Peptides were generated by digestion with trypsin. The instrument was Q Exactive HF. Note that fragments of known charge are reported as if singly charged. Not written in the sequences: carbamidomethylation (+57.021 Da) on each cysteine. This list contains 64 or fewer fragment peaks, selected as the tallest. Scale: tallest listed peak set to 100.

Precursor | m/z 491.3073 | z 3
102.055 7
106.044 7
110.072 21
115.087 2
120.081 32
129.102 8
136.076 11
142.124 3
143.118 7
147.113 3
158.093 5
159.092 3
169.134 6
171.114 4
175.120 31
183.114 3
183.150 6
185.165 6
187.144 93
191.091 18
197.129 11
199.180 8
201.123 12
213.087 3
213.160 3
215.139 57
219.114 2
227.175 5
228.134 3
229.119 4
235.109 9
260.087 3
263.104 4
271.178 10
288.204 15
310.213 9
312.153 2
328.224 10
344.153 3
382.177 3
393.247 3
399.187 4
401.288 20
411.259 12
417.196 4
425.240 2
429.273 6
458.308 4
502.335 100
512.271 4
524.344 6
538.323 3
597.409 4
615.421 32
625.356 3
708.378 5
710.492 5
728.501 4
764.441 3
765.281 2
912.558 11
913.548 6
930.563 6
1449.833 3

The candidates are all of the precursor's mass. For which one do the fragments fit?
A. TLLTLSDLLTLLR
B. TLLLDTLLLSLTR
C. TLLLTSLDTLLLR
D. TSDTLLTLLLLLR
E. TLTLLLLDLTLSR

A; TLLTLSDLLTLLR.

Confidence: very strong, 99%
Fragment ions: y1-NH3 at 158.09; y1 at 175.12; int(LS-H2O) at 183.11; a2 at 187.14; b2-H2O at 197.13; int(LL-CO) at 199.18; int(LS) at 201.12; b2 at 215.14; int(LL) at 227.18; int(DL) at 229.12; y2-NH3 at 271.18; y2 at 288.20; b3-H2O at 310.21; b3 at 328.22; y3 at 401.29; b4-H2O at 411.26; int(TLSD) at 417.20; b4 at 429.27; y4 at 502.34; b5-H2O at 524.34; y5-H2O at 597.41; y5 at 615.42; y6-H2O at 710.49; y6 at 728.50; y8-H2O at 912.56; y8 at 930.56